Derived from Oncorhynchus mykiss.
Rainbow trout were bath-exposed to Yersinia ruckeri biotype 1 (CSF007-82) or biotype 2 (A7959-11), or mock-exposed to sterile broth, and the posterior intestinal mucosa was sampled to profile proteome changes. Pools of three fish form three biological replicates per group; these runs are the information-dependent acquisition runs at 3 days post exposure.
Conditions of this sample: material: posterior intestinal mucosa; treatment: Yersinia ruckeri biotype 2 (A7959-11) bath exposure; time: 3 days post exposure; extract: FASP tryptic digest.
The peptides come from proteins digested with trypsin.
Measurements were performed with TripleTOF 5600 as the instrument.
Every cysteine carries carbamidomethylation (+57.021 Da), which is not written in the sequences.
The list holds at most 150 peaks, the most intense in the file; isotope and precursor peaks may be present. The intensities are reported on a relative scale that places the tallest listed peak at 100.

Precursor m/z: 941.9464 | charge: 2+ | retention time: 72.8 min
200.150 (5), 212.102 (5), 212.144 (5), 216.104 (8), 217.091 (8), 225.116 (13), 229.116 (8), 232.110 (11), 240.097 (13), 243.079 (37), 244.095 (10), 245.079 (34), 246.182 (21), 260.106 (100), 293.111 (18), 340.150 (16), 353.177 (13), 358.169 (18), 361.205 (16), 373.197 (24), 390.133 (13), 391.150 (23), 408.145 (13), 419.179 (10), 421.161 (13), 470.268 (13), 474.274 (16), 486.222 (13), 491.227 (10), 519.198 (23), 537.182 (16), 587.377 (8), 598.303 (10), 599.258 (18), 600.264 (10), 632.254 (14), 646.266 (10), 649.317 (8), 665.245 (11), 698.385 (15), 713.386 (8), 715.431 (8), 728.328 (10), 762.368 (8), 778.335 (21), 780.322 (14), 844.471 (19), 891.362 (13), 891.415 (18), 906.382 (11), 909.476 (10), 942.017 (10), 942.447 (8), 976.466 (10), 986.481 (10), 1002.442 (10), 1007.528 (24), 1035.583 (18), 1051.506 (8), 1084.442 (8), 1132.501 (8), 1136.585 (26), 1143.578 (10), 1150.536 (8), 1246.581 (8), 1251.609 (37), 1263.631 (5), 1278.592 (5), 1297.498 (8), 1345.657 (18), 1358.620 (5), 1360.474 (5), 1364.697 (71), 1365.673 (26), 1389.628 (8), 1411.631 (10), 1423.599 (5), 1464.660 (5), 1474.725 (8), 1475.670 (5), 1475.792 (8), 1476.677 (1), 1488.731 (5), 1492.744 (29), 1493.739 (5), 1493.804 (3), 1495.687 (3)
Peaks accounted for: 246.18 is y2 +VK | 361.21 is y3 +D | 587.38 is y5 +LL | 715.43 is y6 +Q | 844.47 is y7 +E | 1007.53 is y8 +Y | 1136.59 is y9 +E | 1251.61 is y10 +D | 1364.70 is y11 +L | 1492.74 is y12 +Q | 260.11 is b2 +MQ | 391.15 is b3 +M | 519.20 is b4 +Q | 1474.73 is y12-H2O | 243.08 is b2-NH3 | 232.11 is a2 | 486.22 is internal-QLDE | 537.18 is internal-DEYE | 1493.74 is y12 isotope
Candidate sequences:
#1 MQMQLDEYEQLLDVK - 0.99
Modified residues: none | Cleavages seen: 11 of 14 | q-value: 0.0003